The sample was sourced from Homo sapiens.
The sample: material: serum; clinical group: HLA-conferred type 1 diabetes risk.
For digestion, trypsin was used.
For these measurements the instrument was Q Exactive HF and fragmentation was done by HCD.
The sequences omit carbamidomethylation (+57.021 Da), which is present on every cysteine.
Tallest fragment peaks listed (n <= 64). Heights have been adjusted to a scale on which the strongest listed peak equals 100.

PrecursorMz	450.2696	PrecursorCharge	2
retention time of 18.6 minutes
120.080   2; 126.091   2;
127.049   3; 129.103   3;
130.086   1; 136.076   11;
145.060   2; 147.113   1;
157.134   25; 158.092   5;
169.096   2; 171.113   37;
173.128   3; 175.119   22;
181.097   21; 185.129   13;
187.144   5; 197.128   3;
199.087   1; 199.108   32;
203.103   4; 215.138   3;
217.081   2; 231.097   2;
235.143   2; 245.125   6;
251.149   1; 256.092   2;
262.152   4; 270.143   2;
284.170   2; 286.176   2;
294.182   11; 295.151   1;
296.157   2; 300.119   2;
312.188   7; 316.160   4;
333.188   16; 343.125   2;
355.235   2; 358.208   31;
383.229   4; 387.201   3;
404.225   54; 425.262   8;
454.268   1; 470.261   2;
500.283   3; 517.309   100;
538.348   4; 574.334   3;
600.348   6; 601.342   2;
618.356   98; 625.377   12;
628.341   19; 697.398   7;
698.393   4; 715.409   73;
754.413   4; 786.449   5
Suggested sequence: LAPTLAASR
Reliability: almost certain, 99%
Elemental formula: C39H70N12O12; Theoretical neutral mass: 898.5236 Da; Precursor mass error: +1.1 ppm; Bonds covered: 8 of 8; Precursor neutral mass: 898.525 Da; Peptide ends: one end was not made by the enzyme; Order not shown by the fragments: none
Peak assignments: 157.134 (a2); 158.092 (y1-NH3); 169.096 (internal AP); 171.113 (internal PT-CO); 175.119 (y1); 181.097 (internal PT-H2O); 185.129 (b2); 187.144 (internal TL-CO); 197.128 (internal TL-H2O); 199.108 (internal PT); 215.138 (internal TL); 245.125 (y2-NH3); 262.152 (y2); 270.143 (internal APT); 286.176 (internal TLA); 316.160 (y3-NH3); 333.188 (y3); 355.235 (a4); 358.208 (y7^2); 383.229 (b4); 387.201 (y4-NH3); 404.225 (y4); 454.268 (internal PTLAA); 500.283 (y5-NH3); 517.309 (y5); 600.348 (y6-H2O); 618.356 (y6); 697.398 (y7-H2O); 715.409 (y7); 786.449 (y8)